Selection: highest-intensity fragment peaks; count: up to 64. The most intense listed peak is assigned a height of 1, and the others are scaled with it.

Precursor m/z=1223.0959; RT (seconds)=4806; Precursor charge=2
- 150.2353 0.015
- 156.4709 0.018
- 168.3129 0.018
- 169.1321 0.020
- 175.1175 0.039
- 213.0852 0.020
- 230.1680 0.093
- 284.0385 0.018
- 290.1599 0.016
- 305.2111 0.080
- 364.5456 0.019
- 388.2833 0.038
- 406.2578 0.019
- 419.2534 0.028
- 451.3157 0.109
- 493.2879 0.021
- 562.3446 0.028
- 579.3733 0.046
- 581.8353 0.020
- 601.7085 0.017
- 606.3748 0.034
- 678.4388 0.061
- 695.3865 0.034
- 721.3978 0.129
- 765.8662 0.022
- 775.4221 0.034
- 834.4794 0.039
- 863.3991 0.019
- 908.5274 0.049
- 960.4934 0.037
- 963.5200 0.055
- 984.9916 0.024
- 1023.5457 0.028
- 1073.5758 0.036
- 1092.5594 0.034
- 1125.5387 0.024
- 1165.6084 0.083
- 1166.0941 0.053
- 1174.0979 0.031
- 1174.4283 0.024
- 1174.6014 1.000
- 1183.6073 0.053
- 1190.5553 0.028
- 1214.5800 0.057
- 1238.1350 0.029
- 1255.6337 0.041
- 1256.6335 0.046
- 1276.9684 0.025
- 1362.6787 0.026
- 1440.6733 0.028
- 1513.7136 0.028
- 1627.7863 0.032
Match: [TMTpro]-TSLDIEEYS[Phospho]DTEVQK[TMTpro] (confident)
Molecular formula: C90[13C]14H168N19[15N]4O41P
Monoisotopic mass: 2444.1857 Da
Mass error: -3.4 ppm
Share of listed intensity explained: 33%
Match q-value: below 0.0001
Source protein: Thiopurine S-methyltransferase (TPMT, P51580)
Protein positions: 6-20
Measured neutral mass: 2444.177 Da
Annotation: 451.3157 [y1]; 579.3733 [y2]; 678.4388 [y3]; 908.5274 [y5]; 1023.5457 [y6]; 1190.5553 [y7]; 406.2578 [b1]; 493.2879 [b2]; 606.3748 [b3]; 721.3978 [b4]; 834.4794 [b5]; 963.5200 [b6]; 1092.5594 [b7]; 1255.6337 [b8]; 562.3446 [y2-NH3]; 1513.7136 [y10-H3PO4]; 1174.0979 [precursor-H3PO4++]; 1214.5800 [precursor-NH3++]; 305.2111 [whole tag]; 1256.6335 [b8 iso1]

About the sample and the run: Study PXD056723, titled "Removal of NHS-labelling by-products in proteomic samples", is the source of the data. Species listed for the study: Homo sapiens and Bos taurus. The enzyme used for digestion was trypsin. MS instrument: Orbitrap Ascend | fragmentation: HCD.